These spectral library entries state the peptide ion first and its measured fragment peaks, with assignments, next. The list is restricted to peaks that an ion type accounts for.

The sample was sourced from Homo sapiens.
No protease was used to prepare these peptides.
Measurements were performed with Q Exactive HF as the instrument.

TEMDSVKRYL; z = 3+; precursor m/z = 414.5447
86.097=1000 imm L/I, 102.056=121 imm E, 104.053=129 imm M, 136.076=196 imm Y, 203.103=339 a2, 213.088=84 b2-H2O, 231.098=156 b2, 247.075=70 int MD, 451.268=85 y3, 579.363=325 y4,
678.430=113 y5, 765.464=771 y6, 880.493=607 y7, 1011.533=728 y8, 1122.564=393 y9-H2O, 1140.573=429 y9
Confidence in the match: 0.99

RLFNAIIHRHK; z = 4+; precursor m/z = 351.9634
110.072=103 imm H, 120.081=1000 imm F, 129.103=334 y1-H2O, 130.087=62 y1-NH3, 147.113=71 y1, 158.092=57 int NA-CO, 186.088=59 int NA, 242.198=124 a2, 270.193=503 b2, 289.169=217 y4++,
345.712=347 y5++, 417.261=244 b3, 440.274=70 y3, 486.281=91 y8-NH3++, 531.305=246 b4, 577.333=418 y4, 585.317=104 b5-NH3, 602.344=144 b5, 690.415=97 y5
Confidence in the match: 0.99

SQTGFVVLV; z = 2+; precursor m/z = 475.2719
72.082=479 imm V, 86.097=1000 imm L/I, 118.087=251 y1, 120.081=119 imm F, 216.098=53 b2, 231.171=350 y2, 304.165=43 int GFV, 306.145=57 int TGF, 317.146=38 b3, 356.158=35 b4-H2O,
405.213=105 int TGFV, 503.225=116 b5-H2O, 521.235=35 b5, 602.294=235 b6-H2O, 620.305=119 b6
Confidence in the match: 0.99

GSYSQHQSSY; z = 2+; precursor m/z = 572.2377
101.072=61 imm Q, 110.072=60 imm H, 117.066=59 a2, 136.076=1000 imm Y, 145.061=90 b2, 182.081=380 y1, 266.125=79 int QH, 269.114=122 y2, 290.114=74 b3-H2O, 481.216=62 int SQHQ,
621.265=90 y5, 731.310=59 y6-H2O, 818.341=79 y7-H2O, 836.351=186 y7
Confidence in the match: 0.99